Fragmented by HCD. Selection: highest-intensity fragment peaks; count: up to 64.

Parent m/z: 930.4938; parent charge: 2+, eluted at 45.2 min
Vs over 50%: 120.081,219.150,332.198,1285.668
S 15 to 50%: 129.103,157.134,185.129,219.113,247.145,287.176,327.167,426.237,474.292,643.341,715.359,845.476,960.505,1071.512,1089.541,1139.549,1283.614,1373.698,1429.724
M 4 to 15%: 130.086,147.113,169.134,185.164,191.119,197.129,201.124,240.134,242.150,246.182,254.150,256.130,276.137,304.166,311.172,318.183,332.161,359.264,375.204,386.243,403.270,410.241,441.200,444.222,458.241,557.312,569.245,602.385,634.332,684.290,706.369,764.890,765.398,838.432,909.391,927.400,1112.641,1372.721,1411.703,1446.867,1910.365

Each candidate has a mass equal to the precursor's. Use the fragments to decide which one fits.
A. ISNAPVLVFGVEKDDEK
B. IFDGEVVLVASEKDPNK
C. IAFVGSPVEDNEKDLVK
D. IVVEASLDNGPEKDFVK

C

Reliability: 0.99
Peak annotations:
| m/z | ion |
|---|---|
| 120.081 | Imm-F |
| 129.103 | y1-H2O |
| 130.086 | y1-NH3 |
| 147.113 | y1 |
| 157.134 | a2 |
| 169.134 | internal PV-CO |
| 185.129 | b2 |
| 191.119 | internal AF-CO |
| 197.129 | internal PV |
| 219.113 | internal AF |
| 219.150 | internal FV-CO |
| 246.182 | y2 |
| 247.145 | internal FV |
| 304.166 | internal FVG |
| 318.183 | internal AFV |
| 332.198 | b3 |
| 359.264 | y3 |
| 375.204 | internal AFVG |
| 441.200 | internal PVED |
| 474.292 | y4 |
| 557.312 | b6-H2O |
| 602.385 | y5 |
| 634.332 | y11-H2O(2+) |
| 643.341 | y11(2+) |
| 706.369 | y13-H2O(2+) |
| 715.359 | y13(2+) |
| 764.890 | y14(2+) |
| 765.398 | y14(2+) isotope |
| 838.432 | y15(2+) |
| 845.476 | y7 |
| 960.505 | y8 |
| 1089.541 | y9 |
| 1285.668 | y11 |
| 1411.703 | y13-H2O |
| 1429.724 | y13 |